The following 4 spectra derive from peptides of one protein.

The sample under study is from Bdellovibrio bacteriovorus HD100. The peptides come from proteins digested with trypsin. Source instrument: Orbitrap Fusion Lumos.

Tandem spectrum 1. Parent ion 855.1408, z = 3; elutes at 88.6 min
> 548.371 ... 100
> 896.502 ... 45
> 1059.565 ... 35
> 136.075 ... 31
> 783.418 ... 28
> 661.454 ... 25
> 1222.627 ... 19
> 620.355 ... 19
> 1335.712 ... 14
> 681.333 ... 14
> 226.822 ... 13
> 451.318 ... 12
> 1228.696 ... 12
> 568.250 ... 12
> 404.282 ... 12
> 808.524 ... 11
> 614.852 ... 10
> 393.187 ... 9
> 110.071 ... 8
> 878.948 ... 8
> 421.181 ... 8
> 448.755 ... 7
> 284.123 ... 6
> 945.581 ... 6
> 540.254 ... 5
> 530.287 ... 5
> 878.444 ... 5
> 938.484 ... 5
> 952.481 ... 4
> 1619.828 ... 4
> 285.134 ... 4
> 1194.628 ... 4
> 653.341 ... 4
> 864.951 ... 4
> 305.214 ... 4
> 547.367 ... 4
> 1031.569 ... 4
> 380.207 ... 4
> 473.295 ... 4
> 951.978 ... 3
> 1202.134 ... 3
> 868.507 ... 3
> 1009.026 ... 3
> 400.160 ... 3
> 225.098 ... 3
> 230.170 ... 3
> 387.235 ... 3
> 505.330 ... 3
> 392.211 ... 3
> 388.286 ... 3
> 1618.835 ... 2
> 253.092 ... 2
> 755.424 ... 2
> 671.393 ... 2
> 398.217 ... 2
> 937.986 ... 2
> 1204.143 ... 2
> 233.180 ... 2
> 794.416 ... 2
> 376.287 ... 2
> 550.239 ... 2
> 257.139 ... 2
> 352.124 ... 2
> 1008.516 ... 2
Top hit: [+304.2071]-VTDYLYYLPADHFLPK[+304.2071]
Posterior probability: 95%
Fragment matches: [(548.371, "y2"), (896.502, "b5"), (1059.565, "b6"), (136.075, "Y immonium"), (783.418, "b4"), (661.454, "y3"), (1222.627, "b7"), (620.355, "b3"), (1335.712, "b8"), (681.333, "int PADHFL"), (451.318, "y1"), (1228.696, "y8"), (568.250, "int PADHF"), (404.282, "b1"), (808.524, "y4"), (614.852, "y8++"), (110.071, "H immonium"), (878.948, "b12++ isotope"), (421.181, "int PADH"), (284.123, "int PAD"), (945.581, "y5"), (878.444, "b12++"), (952.481, "b13++ isotope"), (1619.828, "b11 isotope"), (285.134, "int HF"), (1194.628, "a7"), (305.214, "whole tag"), (1031.569, "a6"), (473.295, "y5++"), (951.978, "b13++"), (868.507, "a5"), (1009.026, "b14++ isotope"), (400.160, "int DHF"), (225.098, "int DH-CO"), (505.330, "b2"), (1618.835, "b11"), (253.092, "int DH"), (755.424, "a4"), (671.393, "y9++"), (398.217, "int HFL"), (376.287, "a1"), (257.139, "int HF-CO"), (1008.516, "b14++")]

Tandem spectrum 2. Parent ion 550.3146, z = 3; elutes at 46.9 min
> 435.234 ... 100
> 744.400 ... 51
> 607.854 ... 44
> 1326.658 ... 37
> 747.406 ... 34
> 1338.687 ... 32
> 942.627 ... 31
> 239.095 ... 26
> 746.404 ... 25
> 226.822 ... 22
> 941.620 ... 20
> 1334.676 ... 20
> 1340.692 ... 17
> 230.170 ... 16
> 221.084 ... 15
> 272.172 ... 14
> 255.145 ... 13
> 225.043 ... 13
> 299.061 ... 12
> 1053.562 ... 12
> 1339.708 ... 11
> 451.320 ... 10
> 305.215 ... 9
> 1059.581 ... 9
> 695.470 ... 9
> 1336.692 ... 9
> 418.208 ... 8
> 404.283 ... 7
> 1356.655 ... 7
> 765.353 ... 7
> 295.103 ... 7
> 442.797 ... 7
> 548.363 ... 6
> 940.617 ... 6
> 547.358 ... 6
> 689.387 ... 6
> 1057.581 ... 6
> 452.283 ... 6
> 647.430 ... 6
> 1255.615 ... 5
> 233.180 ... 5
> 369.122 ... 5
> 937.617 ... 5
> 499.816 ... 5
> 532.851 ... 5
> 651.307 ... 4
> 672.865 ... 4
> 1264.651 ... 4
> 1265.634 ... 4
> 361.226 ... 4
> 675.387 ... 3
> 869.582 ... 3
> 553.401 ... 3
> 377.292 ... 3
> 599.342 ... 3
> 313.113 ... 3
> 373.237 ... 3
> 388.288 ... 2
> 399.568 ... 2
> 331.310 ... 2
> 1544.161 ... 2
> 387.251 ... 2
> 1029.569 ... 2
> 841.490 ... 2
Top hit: [+304.2071]-FK[+304.2071]NTDYPR
Posterior probability: 99%
Fragment matches: [(435.234, "y3"), (607.854, "b5++"), (272.172, "y2"), (255.145, "y2-NH3"), (305.215, "whole tag"), (418.208, "y3-NH3"), (765.353, "y6"), (442.797, "b2++"), (689.387, "b6++"), (452.283, "b1"), (499.816, "b3++"), (651.307, "y5")]

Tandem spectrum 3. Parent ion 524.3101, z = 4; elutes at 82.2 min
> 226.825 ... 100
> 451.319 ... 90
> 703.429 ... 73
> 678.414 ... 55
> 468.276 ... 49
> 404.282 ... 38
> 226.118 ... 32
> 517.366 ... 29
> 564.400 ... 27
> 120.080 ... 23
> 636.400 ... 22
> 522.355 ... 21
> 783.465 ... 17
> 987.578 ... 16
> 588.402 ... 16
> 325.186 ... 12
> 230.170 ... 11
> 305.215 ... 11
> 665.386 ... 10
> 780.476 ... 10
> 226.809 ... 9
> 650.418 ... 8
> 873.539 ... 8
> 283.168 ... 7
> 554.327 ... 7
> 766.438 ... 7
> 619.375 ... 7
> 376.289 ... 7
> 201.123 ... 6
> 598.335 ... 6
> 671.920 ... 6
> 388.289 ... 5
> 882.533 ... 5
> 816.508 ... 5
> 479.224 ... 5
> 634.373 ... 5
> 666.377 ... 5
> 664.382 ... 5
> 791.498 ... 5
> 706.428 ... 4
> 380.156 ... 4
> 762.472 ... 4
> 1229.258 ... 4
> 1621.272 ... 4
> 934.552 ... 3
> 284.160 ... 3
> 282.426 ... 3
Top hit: [+304.2071]-VLADIGNPQVFNAK[+304.2071]
Posterior probability: 99%
Fragment matches: [(451.319, "y1"), (703.429, "b4"), (404.282, "b1"), (226.118, "int PQ"), (517.366, "b2"), (120.080, "F immonium"), (636.400, "y3"), (522.355, "y2"), (783.465, "y4"), (987.578, "b7"), (588.402, "b3"), (325.186, "int PQV"), (305.215, "whole tag"), (873.539, "b6"), (554.327, "y7++"), (766.438, "y4-NH3"), (619.375, "y3-NH3"), (376.289, "a1"), (882.533, "y5"), (816.508, "b5")]

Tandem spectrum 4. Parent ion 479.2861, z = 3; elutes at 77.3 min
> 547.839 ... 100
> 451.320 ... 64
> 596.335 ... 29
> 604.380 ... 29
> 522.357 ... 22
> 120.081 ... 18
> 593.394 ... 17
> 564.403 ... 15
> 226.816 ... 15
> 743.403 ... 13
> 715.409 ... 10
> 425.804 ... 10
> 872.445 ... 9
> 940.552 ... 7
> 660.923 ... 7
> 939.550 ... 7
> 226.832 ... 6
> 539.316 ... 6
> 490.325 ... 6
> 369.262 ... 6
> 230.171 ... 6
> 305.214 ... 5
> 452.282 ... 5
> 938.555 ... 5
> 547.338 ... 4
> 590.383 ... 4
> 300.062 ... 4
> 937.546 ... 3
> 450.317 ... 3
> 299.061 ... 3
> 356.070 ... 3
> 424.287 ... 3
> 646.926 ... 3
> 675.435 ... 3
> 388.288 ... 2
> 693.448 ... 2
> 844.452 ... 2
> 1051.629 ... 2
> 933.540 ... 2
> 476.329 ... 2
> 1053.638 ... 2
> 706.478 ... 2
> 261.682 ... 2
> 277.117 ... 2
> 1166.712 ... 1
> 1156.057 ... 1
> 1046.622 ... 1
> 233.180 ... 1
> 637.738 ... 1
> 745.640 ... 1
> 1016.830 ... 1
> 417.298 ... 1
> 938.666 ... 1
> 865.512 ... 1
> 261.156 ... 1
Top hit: [+304.2071]-FSGFELK[+304.2071]
Posterior probability: 99%
Fragment matches: [(451.320, "y1"), (596.335, "b3"), (120.081, "F immonium"), (564.403, "y2"), (743.403, "b4"), (715.409, "a4"), (872.445, "b5"), (539.316, "b2"), (305.214, "whole tag"), (452.282, "b1"), (424.287, "a1"), (675.435, "y3-H2O"), (693.448, "y3"), (844.452, "a5")]

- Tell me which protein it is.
  Lipoprotein (Bd3070, Q6MIS8).

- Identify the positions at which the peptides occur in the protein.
  VLADIGNPQVFNAK (46-59), VTDYLYYLPADHFLPK (68-83), FSGFELK (175-181), FKNTDYPR (325-332).

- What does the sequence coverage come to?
  Of 509 residues, they cover 45 (9%).